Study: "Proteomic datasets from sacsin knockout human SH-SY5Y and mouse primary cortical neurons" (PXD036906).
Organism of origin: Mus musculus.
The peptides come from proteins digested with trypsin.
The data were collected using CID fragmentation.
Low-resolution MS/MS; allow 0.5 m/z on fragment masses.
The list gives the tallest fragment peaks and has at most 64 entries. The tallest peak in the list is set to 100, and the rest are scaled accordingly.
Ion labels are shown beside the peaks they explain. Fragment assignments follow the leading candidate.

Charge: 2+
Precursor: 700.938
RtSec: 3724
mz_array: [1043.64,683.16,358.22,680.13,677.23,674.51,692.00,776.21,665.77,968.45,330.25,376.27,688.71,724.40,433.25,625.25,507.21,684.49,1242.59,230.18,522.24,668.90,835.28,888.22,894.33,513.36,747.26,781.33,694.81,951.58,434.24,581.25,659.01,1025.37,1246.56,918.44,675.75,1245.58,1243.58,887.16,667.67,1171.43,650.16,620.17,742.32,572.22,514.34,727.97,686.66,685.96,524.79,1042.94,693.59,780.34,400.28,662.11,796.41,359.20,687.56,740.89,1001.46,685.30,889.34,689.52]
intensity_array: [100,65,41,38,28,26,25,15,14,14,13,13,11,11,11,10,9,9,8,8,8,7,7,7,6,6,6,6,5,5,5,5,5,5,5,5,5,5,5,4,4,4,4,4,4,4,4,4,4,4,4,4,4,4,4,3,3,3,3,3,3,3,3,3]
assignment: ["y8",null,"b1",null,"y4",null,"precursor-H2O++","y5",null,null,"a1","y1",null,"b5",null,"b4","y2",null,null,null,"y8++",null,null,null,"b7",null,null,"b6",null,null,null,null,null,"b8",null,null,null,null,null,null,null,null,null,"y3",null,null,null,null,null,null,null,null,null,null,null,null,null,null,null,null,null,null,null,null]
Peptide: (tmt)-QPGIVGLMK(tmt), high
Mods: a TMT 6/10/11-plex tag on the N-terminus and a TMT 6/10/11-plex tag on K9 | Chemical formula: C58[13C]8H115N13[15N]2O15S | Monoisotopic mass: 1399.8627 Da | Explained intensity: 44% | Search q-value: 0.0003 | From protein: Thymocyte nuclear protein 1 (Thyn1, Q91YJ3) | Species: Mus musculus